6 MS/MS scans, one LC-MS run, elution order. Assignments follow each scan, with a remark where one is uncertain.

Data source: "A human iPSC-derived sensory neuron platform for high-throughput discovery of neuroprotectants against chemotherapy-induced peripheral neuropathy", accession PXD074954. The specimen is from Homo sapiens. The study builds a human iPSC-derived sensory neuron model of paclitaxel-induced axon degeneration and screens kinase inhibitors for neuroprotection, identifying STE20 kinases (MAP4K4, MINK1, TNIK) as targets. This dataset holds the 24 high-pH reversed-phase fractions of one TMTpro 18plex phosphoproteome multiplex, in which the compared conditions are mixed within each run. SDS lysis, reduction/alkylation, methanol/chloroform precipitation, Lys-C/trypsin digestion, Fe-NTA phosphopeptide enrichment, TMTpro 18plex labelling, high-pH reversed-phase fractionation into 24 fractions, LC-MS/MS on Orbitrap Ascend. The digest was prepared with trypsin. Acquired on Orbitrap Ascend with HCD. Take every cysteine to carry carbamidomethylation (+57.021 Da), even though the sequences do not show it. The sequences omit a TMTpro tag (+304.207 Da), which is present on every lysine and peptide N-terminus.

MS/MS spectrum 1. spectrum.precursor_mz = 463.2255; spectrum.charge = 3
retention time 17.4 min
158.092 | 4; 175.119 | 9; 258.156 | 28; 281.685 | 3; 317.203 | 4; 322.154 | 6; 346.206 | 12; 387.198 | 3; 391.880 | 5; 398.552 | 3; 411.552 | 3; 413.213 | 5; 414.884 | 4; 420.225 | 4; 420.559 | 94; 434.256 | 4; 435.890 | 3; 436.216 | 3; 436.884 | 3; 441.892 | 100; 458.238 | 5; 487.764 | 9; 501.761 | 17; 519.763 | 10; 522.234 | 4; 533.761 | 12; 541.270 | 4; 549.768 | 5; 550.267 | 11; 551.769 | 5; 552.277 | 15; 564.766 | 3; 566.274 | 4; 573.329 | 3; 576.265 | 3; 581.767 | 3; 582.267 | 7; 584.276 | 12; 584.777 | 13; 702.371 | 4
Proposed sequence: EREM[Oxidation]AEM[Oxidation]R
Confidence: 0.90
Peak annotations: 158.092: y1-NH3; 175.119: y1; 258.156: y2-CH4SO; 322.154: y2; 387.198: y3-CH4SO; 434.256: b1; 441.892: precursor-CH4SO(3+); 458.238: y4-CH4SO; 522.234: y4; 533.761: b6(2+); 573.329: b2-NH3; 702.371: b3-NH3

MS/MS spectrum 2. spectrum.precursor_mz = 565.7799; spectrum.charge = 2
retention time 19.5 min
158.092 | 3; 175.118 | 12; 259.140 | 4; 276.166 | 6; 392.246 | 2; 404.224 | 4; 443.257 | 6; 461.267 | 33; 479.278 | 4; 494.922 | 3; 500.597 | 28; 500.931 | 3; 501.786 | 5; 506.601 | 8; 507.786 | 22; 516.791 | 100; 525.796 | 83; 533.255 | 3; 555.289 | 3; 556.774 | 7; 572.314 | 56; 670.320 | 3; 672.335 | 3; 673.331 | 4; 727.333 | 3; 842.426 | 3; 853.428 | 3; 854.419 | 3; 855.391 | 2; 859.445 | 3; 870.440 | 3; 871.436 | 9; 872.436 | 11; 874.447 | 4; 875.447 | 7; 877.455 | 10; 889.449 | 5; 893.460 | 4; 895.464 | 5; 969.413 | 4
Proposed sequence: SS[Phospho]PAQTR
Confidence: 0.98
Peak annotations: 158.092: y1-NH3; 175.118: y1; 259.140: y2-NH3; 276.166: y2; 392.246: b1; 404.224: y3; 461.267: b2-H3PO4; 516.791: precursor-H3PO4(2+); 555.289: y5-NH3; 556.774: precursor-H2O(2+); 572.314: y5; 727.333: b4; 855.391: b5

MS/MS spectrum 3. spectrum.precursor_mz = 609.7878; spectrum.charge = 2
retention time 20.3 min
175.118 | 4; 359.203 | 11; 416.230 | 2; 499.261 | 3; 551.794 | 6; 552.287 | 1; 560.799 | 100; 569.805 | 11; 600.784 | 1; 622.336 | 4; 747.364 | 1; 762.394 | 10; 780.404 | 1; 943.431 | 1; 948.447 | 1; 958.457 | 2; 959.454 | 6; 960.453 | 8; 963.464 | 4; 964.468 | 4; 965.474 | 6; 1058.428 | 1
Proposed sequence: STEAS[Phospho]PSR
Confidence: 0.80
Competing matches: STEASPS[Phospho]R, 0.05
Localization is not certain.
Peak annotations, taking the likeliest candidate: 175.118: y1; 359.203: y3; 499.261: y5-H3PO4; 560.799: precursor-H3PO4(2+); 600.784: precursor-H2O(2+); 622.336: b3; 762.394: b5-H3PO4

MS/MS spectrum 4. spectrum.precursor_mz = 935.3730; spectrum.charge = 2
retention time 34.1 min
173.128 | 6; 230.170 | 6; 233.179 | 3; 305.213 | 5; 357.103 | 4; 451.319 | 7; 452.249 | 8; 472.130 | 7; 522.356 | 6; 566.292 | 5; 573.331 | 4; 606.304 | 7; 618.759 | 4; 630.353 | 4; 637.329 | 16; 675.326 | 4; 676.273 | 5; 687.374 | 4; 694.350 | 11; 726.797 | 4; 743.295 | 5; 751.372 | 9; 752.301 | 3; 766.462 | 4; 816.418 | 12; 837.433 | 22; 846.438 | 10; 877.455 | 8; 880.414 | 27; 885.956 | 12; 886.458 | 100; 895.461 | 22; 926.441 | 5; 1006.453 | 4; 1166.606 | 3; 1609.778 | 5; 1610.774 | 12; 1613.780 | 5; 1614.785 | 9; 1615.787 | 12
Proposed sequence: M[Oxidation]GGAGGEGS[Phospho]DDDTSLT
Confidence: 0.90
Peak annotations: 305.213: tag ion; 452.249: b1; 566.292: b3; 573.331: b4-CH4SO; 630.353: b5-CH4SO; 637.329: b4; 687.374: b6-CH4SO; 694.350: b5; 751.372: b6; 816.418: b7-CH4SO; 880.414: b7; 1006.453: b9-H3PO4

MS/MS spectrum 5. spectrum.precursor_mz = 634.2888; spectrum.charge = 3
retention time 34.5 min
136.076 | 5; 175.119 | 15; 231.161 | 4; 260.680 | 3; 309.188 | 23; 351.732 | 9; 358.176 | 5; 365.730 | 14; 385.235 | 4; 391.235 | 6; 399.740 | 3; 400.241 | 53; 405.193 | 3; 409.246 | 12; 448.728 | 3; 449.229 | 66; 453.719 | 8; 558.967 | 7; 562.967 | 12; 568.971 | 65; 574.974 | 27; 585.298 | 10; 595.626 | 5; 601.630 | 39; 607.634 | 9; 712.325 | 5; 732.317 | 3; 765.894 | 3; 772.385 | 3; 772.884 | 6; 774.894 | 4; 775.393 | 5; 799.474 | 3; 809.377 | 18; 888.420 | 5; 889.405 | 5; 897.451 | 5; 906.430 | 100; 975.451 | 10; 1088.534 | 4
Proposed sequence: RSS[Phospho]LS[Phospho]PPSSAYER
Confidence: 0.70
Competing matches: RS[Phospho]SLS[Phospho]PPSSAYER, 0.30
Localization is not certain.
Peak annotations, taking the likeliest candidate: 136.076: immonium Y; 175.119: y1; 231.161: b1(2+); 309.188: b3-H3PO4(2+); 358.176: b3(2+); 365.730: b4-H3PO4(2+); 405.193: y7(2+); 449.229: b5-H3PO4(2+); 453.719: y8(2+); 601.630: precursor-H3PO4(3+); 712.325: y6; 809.377: y7; 888.420: y8-H2O; 889.405: y8-NH3; 897.451: b5-H3PO4; 906.430: y8; 975.451: y9-H3PO4; 1088.534: y10-H3PO4

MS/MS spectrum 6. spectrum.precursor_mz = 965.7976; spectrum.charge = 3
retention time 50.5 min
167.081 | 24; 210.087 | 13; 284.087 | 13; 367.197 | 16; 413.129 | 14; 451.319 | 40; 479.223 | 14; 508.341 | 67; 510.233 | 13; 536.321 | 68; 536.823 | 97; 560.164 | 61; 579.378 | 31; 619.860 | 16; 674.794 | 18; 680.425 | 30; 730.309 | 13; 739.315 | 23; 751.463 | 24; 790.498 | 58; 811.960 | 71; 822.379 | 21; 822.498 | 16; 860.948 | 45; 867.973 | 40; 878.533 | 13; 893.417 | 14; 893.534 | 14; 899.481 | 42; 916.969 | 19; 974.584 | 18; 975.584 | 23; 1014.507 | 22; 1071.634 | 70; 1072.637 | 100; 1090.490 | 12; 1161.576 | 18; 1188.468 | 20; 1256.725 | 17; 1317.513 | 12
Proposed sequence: GDSEEAS[Phospho]GAEEEVGTVAAAATAGK
Confidence: 0.90
Peak annotations: 451.319: y1; 508.341: y2; 579.378: y3; 680.425: y4; 751.463: y5; 822.379: b5; 822.498: y6; 893.417: b6; 893.534: y7; 1090.490: b9-H3PO4; 1188.468: b9; 1317.513: b10